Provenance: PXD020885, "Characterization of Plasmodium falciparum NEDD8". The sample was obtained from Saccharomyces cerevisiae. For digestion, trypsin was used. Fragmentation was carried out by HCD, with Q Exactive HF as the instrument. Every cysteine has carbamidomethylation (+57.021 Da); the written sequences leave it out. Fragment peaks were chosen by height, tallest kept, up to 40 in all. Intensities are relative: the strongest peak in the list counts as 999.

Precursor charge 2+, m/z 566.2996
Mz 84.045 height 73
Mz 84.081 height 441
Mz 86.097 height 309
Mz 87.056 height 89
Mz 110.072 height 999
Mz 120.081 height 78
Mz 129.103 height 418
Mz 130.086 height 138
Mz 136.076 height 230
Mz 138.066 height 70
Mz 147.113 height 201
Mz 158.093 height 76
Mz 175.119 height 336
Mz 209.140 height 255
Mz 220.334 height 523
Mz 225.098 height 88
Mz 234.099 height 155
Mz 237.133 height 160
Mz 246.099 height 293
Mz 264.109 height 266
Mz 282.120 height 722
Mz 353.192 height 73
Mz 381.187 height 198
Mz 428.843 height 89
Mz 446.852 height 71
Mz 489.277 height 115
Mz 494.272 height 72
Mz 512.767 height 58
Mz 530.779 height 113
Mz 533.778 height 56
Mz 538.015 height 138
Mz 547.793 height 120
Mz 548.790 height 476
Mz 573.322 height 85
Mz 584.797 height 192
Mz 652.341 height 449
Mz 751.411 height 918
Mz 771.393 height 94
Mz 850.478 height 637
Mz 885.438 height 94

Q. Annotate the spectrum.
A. 175.119 [y1 +R], 489.277 [y4 +NSI], 652.341 [y5 +Y], 751.411 [y6 +V], 850.478 [y7 +V], 494.272 [y8++ +H], 282.120 [b3 +GSH], 381.187 [b4 +V], 158.093 [y1-NH3], 264.109 [b3-H2O], 353.192 [a4], 209.140 [internal HV-CO], 225.098 [internal SH], 237.133 [internal HV], 86.097 [immonium L/I], 87.056 [immonium N], 110.072 [immonium H], 136.076 [immonium Y]

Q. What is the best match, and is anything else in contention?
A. GSHVVYNSIR
Estimated confidence: firm

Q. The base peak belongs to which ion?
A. The peak at m/z 110.072 comes from immonium H, that is, the immonium ion of histidine.

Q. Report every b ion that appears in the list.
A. b3 and b4.